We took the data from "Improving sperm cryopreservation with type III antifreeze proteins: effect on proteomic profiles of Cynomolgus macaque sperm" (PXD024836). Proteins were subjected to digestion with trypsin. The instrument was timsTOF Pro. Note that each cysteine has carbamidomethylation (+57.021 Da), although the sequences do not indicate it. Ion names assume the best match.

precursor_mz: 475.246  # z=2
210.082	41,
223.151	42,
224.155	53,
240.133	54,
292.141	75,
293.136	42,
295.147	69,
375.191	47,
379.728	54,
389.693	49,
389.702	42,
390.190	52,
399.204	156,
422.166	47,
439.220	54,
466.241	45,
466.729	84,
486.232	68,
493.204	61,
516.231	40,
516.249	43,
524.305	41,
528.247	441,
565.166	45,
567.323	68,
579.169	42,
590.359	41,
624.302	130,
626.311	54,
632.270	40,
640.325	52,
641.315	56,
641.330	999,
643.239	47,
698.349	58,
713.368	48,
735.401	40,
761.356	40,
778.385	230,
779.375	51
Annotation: 399.20 (y3) | 528.25 (y4) | 295.15 (y2-NH3) | 466.24 (prec-H2O++)
Best candidate: ARPPESHR (prob. 0.90)
PTMs: none; Chemical formula: C39H64N16O12; Monoisotopic mass: 948.4890 Da; Bonds covered: 2 of 7; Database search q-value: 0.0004; Stretches of unproven order: A1-P4, S6-R8